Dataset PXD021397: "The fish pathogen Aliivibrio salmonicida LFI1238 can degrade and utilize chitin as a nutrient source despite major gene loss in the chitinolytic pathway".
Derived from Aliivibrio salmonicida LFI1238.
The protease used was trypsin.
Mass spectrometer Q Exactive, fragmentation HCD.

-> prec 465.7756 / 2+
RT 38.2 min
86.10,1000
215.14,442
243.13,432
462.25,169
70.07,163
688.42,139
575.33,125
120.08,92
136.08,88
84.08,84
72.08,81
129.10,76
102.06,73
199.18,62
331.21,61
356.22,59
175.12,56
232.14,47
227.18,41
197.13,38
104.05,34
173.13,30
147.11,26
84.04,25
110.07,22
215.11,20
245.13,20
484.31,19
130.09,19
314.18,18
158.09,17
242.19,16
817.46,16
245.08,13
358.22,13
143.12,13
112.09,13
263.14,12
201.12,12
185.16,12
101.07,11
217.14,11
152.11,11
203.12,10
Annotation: 72.08 imm. V; 84.04 imm. E-H2O; 86.10 imm. L/I; 102.06 imm. E; 104.05 imm. M; 112.09 imm. R-NH3; 158.09 y1-NH3; 175.12 y1; 199.18 internal LL-CO; 215.11 y2-NH3; 215.14 a2; 217.14 internal LM-CO; 227.18 internal LL; 232.14 y2; 243.13 b2; 245.13 internal LM; 314.18 y3-NH3; 331.21 y3; 356.22 b3; 358.22 internal LLM; 462.25 y4; 575.33 y5; 688.42 y6; 817.46 y7
Proposed sequence: LELLMVGR
Confidence: 0.99
Monoisotopic mass: 929.5368 Da; Precursor mass error: -0.2 ppm; Explained intensity: 79%; Bonds covered: 7 of 7; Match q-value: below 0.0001; Source protein: T-protein (tyrA, B6EGC4); Position in protein: 287-294; Precursor neutral mass: 929.537 Da; Stretches of unproven order: none